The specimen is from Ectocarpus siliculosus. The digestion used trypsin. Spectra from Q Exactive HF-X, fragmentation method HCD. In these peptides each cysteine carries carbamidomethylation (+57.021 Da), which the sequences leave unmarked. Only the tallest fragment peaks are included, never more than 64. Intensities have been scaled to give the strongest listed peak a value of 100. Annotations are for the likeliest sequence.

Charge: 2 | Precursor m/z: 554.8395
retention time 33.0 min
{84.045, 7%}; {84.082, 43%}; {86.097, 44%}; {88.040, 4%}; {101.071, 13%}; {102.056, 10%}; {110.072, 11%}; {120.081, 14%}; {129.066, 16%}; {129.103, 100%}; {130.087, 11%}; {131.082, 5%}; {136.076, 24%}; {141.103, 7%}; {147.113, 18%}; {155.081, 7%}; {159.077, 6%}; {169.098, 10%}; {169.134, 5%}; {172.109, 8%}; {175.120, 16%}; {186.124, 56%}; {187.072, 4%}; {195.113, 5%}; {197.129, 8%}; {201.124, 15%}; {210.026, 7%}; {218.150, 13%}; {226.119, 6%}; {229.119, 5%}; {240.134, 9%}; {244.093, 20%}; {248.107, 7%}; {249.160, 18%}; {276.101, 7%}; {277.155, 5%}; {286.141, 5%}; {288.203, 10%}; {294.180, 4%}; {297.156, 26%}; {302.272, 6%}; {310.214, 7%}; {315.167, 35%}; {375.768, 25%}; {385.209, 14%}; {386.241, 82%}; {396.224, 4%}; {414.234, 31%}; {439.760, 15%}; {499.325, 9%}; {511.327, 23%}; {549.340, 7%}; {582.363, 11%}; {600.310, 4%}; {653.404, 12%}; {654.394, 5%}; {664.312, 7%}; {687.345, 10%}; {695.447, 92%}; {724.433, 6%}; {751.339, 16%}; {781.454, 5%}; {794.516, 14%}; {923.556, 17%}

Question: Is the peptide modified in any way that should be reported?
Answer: No.

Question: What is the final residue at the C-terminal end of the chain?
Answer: K = lysine.

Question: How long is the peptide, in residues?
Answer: 11 residues long.

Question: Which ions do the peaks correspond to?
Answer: 84.045 imm. E-18, 84.082 imm. K-17, 86.097 imm. L/I, 102.056 imm. E, 129.103 y1-18, 130.087 y1-17, 147.113 y1, 169.098 b2-17, 169.134 int(VP-28), 186.124 b2, 197.129 int(VP), 201.124 y2-17, 218.150 y2, 229.119 int(EV), 240.134 int(PAA), 297.156 b3-18, 310.214 int(PVL), 315.167 b3, 386.241 y4, 396.224 b4-18, 414.234 b4, 499.325 y5, 549.340 int(PVLPAA), 695.447 y7, 794.516 y8, 923.556 y9

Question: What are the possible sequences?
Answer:
- GKEVPVLPAAK | 0.99

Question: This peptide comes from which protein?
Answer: Uncharacterized protein (Esi_0017_0120, D7FML9), residues 315 to 325.

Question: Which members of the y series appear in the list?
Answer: y1, y2, y4, y5, y7, y8 and y9.

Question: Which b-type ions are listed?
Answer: b2, b3 and b4.

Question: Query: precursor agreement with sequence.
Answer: Using the theoretical m/z of 554.8399, one obtains an error of -0.7 ppm.